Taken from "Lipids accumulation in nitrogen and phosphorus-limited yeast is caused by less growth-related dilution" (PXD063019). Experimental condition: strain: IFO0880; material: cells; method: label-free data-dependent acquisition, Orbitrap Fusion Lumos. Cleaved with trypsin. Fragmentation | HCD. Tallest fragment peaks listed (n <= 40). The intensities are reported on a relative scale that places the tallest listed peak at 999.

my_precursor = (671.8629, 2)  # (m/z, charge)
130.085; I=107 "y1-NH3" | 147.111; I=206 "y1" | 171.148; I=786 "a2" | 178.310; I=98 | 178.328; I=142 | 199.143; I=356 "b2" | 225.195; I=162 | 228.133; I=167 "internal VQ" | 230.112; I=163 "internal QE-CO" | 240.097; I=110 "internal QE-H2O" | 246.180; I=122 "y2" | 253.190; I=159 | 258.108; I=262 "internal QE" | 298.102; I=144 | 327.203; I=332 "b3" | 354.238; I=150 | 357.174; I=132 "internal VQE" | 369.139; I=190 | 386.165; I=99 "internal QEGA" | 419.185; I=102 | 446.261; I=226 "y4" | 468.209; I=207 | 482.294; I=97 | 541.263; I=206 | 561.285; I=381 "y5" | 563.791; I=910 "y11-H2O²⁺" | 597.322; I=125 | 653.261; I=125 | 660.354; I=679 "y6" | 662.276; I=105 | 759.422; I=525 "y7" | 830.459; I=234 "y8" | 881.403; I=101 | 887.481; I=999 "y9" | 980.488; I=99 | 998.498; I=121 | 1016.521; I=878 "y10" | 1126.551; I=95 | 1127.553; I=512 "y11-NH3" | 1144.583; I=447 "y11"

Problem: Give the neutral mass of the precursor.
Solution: Evaluating 2 × (m/z − 1.00728) gives 1341.711 Da.

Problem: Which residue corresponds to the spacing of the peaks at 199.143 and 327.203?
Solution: Observed 128.060, residue mass 128.059, matched to glutamine (Q).

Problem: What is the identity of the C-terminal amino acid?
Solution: K = lysine.

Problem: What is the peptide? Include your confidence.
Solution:
1. VVQEGAVVDEAVK | secure, 99%

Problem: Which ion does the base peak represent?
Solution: The peak at m/z 887.481 is assigned to y9, which represents the last 9 residues (GAVVDEAVK), charge 1+.

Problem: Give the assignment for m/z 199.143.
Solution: m/z 199.143 is due to b2, that is, the first 2 residues (VV), charge 1+.